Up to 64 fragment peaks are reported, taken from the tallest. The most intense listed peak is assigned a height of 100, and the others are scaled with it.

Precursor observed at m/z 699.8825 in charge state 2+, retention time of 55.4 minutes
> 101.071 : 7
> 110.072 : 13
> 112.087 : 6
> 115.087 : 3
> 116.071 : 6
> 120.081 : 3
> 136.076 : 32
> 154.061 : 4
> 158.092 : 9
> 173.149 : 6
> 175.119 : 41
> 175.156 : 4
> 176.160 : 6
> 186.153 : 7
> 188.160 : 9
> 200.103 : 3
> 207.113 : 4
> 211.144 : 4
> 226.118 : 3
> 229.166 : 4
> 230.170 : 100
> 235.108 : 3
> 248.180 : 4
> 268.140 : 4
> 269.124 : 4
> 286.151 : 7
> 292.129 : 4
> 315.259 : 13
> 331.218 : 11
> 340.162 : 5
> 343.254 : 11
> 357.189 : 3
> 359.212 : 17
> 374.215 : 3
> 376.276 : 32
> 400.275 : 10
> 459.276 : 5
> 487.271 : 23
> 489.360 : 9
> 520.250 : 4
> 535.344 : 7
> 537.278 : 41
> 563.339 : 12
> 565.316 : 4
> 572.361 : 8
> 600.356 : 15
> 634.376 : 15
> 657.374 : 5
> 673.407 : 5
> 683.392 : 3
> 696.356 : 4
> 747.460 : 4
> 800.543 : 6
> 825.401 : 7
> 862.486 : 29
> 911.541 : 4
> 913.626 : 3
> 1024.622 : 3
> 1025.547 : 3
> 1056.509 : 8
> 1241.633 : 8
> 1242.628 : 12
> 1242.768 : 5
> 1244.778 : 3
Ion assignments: 175.12 = y1 +R, 374.22 = y3 +AQ, 537.28 = y4 +Y, 1056.51 = y9, 343.25 = b1 +(+229.16)-L, 400.28 = b2 +G, 563.34 = b3 +Y, 634.38 = b4 +A, 747.46 = b5 +L, 862.49 = b6 +D, 1025.55 = b7 +Y, 158.09 = y1-NH3, 286.15 = y2-NH3, 357.19 = y3-NH3, 520.25 = y4-NH3, 315.26 = a1, 535.34 = a3, 292.13 = GYA internal, 101.07 = Q immonium, 112.09 = R-NH3 immonium, 136.08 = Y immonium, 230.17 = whole tag
Leading candidate: (+229.16)-LGYALDYAQR
Est. probability: 99%
Monoisotopic mass: 1397.7506 Da
Explained intensity: 56%
Cleavages seen: 8 of 9
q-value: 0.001
Source protein: Collagen alpha-3(VI) chain (COL6A3, P12111)
Position in protein: 916-925
Measured neutral mass: 1397.750 Da
Residues whose order the peaks leave open: A8-Q9

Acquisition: Taxonomy: Homo sapiens. Proteins were cut into peptides with trypsin. Fragmentation: HCD; instrument: Q Exactive.